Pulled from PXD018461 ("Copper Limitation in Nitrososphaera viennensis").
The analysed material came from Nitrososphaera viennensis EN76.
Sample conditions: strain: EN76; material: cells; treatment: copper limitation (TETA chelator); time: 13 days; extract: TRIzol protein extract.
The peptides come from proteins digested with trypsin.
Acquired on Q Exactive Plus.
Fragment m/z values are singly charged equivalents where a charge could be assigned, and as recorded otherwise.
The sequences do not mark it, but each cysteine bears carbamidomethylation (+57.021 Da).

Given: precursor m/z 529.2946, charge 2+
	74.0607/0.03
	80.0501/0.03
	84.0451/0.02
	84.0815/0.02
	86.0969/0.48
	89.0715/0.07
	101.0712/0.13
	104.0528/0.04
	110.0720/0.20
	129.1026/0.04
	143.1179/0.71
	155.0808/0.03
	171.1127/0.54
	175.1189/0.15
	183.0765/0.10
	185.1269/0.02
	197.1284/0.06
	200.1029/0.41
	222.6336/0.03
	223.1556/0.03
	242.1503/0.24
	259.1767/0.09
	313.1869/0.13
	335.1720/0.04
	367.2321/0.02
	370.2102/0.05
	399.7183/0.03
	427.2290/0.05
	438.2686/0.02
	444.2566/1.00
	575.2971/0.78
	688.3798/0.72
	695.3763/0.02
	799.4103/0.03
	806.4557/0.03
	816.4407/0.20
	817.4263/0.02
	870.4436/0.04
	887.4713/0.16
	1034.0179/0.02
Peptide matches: {"GLAQLMPATR": "99%"}
PTMs: none
Molecular formula: C45H80N14O13S
Precursor mass error: -0.3 ppm
Matched intensity: 87%
Backbone bonds with an ion: 6 of 9
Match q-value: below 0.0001
Observed mass: 1056.575 Da
Order not fixed by the main ion series: G1-L2, P7-T9
Labelled peaks: 175.1189 is y1; 444.2566 is y4; 575.2971 is y5; 688.3798 is y6; 816.4407 is y7; 887.4713 is y8; 171.1127 is b2; 242.1503 is b3; 370.2102 is b4; 427.2290 is y4-NH3; 799.4103 is y7-NH3; 399.7183 is y7-H2O++; 870.4436 is y8-NH3; 143.1179 is a2; 185.1269 is int. LA; 200.1029 is int. AQ; 313.1869 is int. LAQ; 74.0607 is immonium T; 84.0451 is immonium Q-NH3; 86.0969 is immonium L/I; 101.0712 is immonium Q; 104.0528 is immonium M